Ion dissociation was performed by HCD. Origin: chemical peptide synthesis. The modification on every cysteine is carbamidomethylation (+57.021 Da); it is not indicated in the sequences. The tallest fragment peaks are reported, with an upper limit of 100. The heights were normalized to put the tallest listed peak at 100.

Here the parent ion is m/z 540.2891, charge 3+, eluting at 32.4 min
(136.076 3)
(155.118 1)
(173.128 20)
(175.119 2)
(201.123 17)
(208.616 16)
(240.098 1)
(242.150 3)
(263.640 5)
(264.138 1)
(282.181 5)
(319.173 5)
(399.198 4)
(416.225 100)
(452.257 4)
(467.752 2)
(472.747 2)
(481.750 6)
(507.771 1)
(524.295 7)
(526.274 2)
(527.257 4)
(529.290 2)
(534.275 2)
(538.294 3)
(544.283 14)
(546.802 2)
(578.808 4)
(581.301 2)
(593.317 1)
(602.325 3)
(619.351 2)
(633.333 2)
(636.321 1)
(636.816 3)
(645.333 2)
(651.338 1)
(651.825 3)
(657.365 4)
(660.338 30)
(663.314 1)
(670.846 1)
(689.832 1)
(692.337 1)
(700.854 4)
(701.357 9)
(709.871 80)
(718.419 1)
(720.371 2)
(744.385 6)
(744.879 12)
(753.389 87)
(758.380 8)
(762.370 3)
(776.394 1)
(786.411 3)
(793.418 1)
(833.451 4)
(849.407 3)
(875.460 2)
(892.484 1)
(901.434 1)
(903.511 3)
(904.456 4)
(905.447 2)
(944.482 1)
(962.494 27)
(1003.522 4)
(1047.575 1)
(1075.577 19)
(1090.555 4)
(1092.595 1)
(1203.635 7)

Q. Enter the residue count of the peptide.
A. The peptide has 14 residues.

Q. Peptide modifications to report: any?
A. No, none.

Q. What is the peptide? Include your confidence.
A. {"LSVYRVDELQPGSR": "secure"}

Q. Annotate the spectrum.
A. 416.225 = y4 | 753.389 = y13²⁺ | 709.871 = y12²⁺ | 660.338 = y11²⁺ | 962.494 = b8 | 173.128 = a2 | 1075.577 = b9 | 201.123 = b2 | 208.616 = y4²⁺ | 544.283 = y5 | 744.879 = y13-NH3²⁺ | 701.357 = y12-NH3²⁺ | 1203.635 = b10 | 481.750 = b8²⁺ | 744.385 = y13-H2O²⁺ | 319.173 = y3 | 282.181 = b3-H2O | 263.640 = y5-H2O²⁺ | 527.257 = y5-NH3 | 833.451 = b7 | 578.808 = y10²⁺ | 657.365 = y6 | 399.198 = y4-NH3 | 538.294 = b9²⁺ | 651.825 = y11-NH3²⁺ | 242.150 = internal-LQ | 786.411 = y7 | 602.325 = b10²⁺ | 136.076 = Y immonium | 526.274 = y5-H2O | 529.290 = b9-H2O²⁺ | 619.351 = b5 | 175.119 = y1 | 472.747 = b8-H2O²⁺ | 718.419 = b6 | 670.846 = b12-NH3²⁺ | 901.434 = y8 | 593.317 = b10-H2O²⁺ | 944.482 = b8-H2O | 651.338 = y11-H2O²⁺

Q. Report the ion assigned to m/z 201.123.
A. That peak, m/z 201.123, is b2: the first 2 residues (LS), charge 1+.

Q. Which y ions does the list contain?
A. y1, y3, y4, y5, y6, y7, y8, y10, y11, y12 and y13.

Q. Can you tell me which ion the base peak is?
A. The annotation at m/z 416.225 is y4, which stands for the last 4 residues (PGSR), charge 1+.

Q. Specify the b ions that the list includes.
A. b2, b5, b6, b7, b8, b9 and b10.